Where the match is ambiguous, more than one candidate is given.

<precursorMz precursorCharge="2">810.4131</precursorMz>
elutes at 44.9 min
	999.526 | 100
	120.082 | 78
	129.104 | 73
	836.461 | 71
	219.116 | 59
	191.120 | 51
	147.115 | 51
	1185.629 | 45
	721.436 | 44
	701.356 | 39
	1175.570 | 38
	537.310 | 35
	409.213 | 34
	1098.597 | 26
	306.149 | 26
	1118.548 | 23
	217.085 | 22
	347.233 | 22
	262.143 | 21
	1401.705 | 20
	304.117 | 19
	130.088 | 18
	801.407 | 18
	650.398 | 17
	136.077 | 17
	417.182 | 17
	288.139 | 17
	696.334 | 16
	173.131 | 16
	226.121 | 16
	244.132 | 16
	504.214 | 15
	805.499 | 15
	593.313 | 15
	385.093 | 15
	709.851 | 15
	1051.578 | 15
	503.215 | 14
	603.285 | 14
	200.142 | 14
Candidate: FASESVYN(deam)AIKFDK
Chance of being right: 0.99
PTMs: deamidation on N8; Elemental formula: C75H110N16O24; Theoretical neutral mass: 1618.7879 Da; Precursor error: +14.7 ppm; Bond coverage: 12 of 13; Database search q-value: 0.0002; Protein match: Aldehyde-alcohol dehydrogenase (adhE, A0AB35G039); Protein's organism: Leuconostoc gelidum; Neutral mass: 1618.812 Da; Residues the ladder does not order: F1-A2
Assignments:
ion	m/z
F immonium	120.082
y1-H2O	129.104
y1-NH3	130.088
Y immonium	136.077
y1	147.115
a2	191.120
int. SE	217.085
b2	219.116
y2-H2O	244.132
y2	262.143
b3-H2O	288.139
int. SES	304.117
b3	306.149
y3	409.213
b4-H2O	417.182
b5-H2O	504.214
y4	537.310
y10(2+)	593.313
b6-H2O	603.285
y5	650.398
y12(2+)	701.356
y6	721.436
parent-H2O(2+)	801.407
y7	836.461
y8	999.526
y9	1098.597
y10	1185.629
y12	1401.705

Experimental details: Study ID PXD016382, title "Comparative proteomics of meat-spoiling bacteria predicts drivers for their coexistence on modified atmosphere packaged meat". The sample: material: bacterial cells; medium: meat simulation medium; time: exponential growth phase. The protease here was trypsin. Run on Q Exactive HF-X, fragmented with HCD.